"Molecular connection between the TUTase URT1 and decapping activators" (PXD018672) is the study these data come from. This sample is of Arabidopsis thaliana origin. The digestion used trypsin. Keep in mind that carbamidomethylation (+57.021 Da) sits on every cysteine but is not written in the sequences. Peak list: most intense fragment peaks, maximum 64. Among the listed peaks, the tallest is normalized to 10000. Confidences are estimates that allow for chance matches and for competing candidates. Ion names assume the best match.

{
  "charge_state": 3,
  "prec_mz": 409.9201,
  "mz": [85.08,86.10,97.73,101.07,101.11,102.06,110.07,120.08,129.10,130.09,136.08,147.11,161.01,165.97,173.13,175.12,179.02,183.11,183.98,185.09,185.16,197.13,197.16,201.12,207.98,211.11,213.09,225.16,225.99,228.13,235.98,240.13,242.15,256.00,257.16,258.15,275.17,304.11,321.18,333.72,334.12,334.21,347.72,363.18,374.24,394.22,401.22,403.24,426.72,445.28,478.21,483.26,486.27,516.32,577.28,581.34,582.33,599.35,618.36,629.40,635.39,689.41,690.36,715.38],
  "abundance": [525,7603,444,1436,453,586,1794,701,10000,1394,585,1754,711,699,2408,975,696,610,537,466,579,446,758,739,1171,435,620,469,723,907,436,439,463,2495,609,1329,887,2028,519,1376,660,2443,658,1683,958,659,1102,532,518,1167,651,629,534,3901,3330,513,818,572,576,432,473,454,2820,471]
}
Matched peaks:
y1: 147.11
y2: 275.17
y3: 374.24
y4: 445.28
y5: 516.32
y6: 629.40
b2: 257.16
b5: 599.35
y1-H2O: 129.10
y1-NH3: 130.09
y2-NH3: 258.15
b2-NH3: 240.13
b2-H2O^2: 120.08
b4-NH3: 483.26
b5-H2O: 581.34
b5-NH3: 582.33
b6-H2O^2: 347.72
a1: 101.07
int AAV: 242.15
immonium L/I: 86.10
immonium K: 101.11
First choice: QKKDVIAAVQK (confidence 0.99)
Mods: none
Precursor error: +3.1 ppm
Share of listed intensity explained: 47%
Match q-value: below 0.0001
Order taken from the database: Q1-K2, K3-V5